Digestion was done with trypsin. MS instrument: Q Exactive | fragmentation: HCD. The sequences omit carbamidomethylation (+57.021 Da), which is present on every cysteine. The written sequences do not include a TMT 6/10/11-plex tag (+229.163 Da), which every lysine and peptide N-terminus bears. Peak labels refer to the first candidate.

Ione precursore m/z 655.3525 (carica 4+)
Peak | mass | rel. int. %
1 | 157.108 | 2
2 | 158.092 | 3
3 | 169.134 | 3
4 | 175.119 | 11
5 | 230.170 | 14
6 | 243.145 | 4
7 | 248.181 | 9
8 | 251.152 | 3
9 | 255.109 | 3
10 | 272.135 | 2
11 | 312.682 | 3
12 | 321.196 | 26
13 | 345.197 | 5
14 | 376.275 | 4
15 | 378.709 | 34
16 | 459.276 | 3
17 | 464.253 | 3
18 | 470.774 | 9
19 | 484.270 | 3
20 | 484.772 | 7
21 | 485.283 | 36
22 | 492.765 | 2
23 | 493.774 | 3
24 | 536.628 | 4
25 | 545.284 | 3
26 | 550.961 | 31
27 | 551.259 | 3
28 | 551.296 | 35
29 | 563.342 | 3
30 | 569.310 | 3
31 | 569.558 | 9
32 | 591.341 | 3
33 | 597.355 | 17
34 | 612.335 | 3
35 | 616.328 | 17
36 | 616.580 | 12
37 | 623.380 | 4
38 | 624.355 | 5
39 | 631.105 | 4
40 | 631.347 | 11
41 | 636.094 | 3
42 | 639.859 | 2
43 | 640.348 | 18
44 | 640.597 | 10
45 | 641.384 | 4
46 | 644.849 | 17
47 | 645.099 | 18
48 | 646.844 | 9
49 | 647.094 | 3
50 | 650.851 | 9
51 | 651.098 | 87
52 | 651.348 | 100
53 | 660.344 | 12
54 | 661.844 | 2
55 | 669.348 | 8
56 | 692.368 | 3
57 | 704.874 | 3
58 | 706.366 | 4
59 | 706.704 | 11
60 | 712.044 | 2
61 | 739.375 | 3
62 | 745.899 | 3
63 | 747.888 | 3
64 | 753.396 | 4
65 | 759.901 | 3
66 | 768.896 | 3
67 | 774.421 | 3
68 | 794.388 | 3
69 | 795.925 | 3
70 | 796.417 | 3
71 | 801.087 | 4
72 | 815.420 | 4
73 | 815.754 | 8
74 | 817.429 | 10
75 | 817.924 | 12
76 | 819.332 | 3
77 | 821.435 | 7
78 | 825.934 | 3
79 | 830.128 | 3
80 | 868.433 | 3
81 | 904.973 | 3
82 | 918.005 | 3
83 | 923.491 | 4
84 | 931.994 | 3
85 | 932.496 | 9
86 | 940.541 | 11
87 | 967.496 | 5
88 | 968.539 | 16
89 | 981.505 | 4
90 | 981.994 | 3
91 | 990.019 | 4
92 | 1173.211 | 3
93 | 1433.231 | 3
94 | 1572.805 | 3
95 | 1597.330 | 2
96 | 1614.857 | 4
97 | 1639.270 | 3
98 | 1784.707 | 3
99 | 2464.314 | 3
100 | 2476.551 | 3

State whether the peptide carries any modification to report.
No, none.

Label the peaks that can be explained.
157.11,y1-H2O
158.09,y1-NH3
175.12,y1
230.17,intact tag
243.15,y5 2+
251.15,b2 2+
272.14,y3-NH3
312.68,y6-NH3 2+
321.20,y6 2+
345.20,b1
378.71,y7 2+
484.27,b2-NH3
484.77,b6 2+
485.28,y5
492.77,y9 2+
550.96,y15 3+
551.30,y15 3+ iso1
569.31,y20 4+
597.36,b3-NH3
624.36,y6-NH3
631.35,b9-NH3 2+
639.86,b9 2+
641.38,y6
650.85,prec-H2O 4+
651.10,prec-NH3 4+
651.35,prec-NH3 4+ iso1
661.84,y12-H2O 2+
706.70,y19 3+
712.04,b16 3+
759.90,b11-NH3 2+
768.90,y14-NH3 2+
796.42,b19 3+
817.43,y15-NH3 2+
817.92,y15-NH3 2+ iso1
825.93,y15 2+
868.43,y8-NH3
923.49,b14-NH3 2+
931.99,b14 2+
940.54,a6
967.50,y9-NH3
968.54,b6

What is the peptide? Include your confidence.
DRLPQEPGREQVVEDRPVGGR
Posterior probability: 99%
Not ruled out: none close